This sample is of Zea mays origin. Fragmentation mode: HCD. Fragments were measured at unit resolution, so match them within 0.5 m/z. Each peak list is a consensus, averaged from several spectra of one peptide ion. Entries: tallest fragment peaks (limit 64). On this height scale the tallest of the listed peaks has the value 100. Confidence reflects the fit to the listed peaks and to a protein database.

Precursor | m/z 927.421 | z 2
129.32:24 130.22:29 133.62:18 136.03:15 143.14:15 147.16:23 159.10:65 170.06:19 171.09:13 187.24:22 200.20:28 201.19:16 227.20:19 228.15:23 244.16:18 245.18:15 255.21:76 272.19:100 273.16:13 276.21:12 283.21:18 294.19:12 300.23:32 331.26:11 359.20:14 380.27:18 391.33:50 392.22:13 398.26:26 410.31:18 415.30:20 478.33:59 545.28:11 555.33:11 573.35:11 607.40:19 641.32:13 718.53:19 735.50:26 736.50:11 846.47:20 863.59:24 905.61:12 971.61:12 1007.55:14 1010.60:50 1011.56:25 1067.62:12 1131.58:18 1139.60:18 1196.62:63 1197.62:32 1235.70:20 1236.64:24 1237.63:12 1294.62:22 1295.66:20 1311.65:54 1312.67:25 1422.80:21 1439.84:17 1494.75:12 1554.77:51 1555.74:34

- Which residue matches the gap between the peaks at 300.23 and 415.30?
  The gap amounts to 115.07; the matching residue is aspartate (D) at residue mass 115.03.

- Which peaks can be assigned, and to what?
  130.22 [y1-17], 147.16 [y1], 272.19 [a2], 276.21 [y2-18], 294.19 [y2], 300.23 [b2], 391.33 [y3], 392.22 [y3 13C], 398.26 [b3-17], 415.30 [b3], 478.33 [y4], 607.40 [y5], 641.32 [b5-17], 735.50 [y6], 736.50 [y6 13C], 846.47 [y7-17], 863.59 [y7], 1010.60 [y8], 1011.56 [y8 13C], 1139.60 [y9], 1196.62 [y10], 1197.62 [y10 13C], 1294.62 [y11-17], 1295.66 [y11-17 13C], 1311.65 [y11], 1312.67 [y11 13C], 1439.84 [y12], 1554.77 [y13], 1555.74 [y13 13C]

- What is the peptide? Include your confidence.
  WLDQDGEFQQESPFK (prob. 99%)